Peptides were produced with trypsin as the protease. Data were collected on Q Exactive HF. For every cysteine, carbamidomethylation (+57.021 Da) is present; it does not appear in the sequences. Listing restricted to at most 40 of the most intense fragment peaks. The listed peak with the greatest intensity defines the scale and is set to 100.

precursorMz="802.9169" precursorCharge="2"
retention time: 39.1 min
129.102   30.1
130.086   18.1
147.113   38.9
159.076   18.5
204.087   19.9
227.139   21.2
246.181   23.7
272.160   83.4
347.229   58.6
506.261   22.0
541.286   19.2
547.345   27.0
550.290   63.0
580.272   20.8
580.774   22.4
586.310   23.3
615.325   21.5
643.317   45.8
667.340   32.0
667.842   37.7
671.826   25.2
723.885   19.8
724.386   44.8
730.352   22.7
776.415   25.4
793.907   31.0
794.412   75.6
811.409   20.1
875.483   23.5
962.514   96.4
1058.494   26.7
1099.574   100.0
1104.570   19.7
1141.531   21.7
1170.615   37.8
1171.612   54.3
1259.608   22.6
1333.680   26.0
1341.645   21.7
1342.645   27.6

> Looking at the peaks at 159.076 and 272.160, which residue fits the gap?
Subtraction gives 113.084, which matches the residue mass of leucine or isoleucine (L/I) (113.084).

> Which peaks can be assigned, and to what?
y1 +K	147.11
y2 +V	246.18
y3 +T	347.23
y5 +TV	547.35
y7 +ND	776.42
y8 +V	875.48
y9 +S	962.51
y10 +H	1099.57
y10++	550.29
y11 +A	1170.62
y12 +Y	1333.68
y12++	667.34
y13++ +L	723.89
b2 +SA	159.08
b3 +L	272.16
b5 +YA	506.26
b6 +H	643.32
b7 +S	730.35
b10 +VND	1058.49
b11++ +T	580.27
y1-H2O	129.10
y1-NH3	130.09
y10-H2O++	541.29
b8-H2O	811.41
b11-H2O	1141.53
b13-H2O	1341.65
a6	615.33
precursor-H2O++	793.91
b11++ M+1	580.77
y12++ M+1	667.84
y11 M+1	1171.61
b13-H2O M+1	1342.65

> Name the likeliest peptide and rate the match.
SALYAHSVNDTVTVK (prob. 99%)